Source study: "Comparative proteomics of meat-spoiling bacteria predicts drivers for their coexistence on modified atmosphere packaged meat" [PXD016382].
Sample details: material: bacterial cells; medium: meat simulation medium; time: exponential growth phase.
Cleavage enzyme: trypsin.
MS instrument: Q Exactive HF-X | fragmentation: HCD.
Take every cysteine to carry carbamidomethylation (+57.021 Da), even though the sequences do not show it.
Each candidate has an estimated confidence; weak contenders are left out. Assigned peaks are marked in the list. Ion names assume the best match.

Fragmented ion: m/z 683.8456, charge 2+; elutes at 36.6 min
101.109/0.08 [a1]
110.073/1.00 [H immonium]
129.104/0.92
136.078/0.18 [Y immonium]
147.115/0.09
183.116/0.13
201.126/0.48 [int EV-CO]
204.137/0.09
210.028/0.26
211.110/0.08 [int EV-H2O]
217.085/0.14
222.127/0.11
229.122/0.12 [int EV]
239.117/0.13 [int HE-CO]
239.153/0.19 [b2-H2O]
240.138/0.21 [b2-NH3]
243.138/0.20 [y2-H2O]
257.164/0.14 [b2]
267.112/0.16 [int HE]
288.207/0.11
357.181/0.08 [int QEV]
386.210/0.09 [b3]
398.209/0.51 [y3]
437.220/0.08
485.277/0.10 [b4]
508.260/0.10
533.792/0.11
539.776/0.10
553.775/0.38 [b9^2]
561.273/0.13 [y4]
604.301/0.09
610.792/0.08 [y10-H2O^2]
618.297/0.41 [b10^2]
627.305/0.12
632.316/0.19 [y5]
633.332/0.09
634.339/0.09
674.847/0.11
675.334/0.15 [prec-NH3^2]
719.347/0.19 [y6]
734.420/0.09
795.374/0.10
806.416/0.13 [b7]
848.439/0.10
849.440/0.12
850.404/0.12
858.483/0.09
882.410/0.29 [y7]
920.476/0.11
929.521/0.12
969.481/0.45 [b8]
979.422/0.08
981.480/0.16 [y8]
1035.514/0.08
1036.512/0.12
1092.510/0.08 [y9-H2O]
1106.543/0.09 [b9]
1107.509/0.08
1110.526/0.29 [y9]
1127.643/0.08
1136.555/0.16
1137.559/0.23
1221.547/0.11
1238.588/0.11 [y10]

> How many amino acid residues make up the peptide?
Residues: 11.

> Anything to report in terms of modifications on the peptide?
No, nothing to report.

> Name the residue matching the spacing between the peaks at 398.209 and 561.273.
gap=163.064; residue=tyrosine (Y); residue mass=163.063

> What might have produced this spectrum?
KQEVYSAYHEL
ID confidence: 99%
Close rivals: nothing close

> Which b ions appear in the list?
b2, b3, b4, b7, b8, b9 and b10.

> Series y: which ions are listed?
y3, y4, y5, y6, y7, y8, y9 and y10.

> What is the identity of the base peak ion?
mz=110.073; ion=H immonium; description=the immonium ion of histidine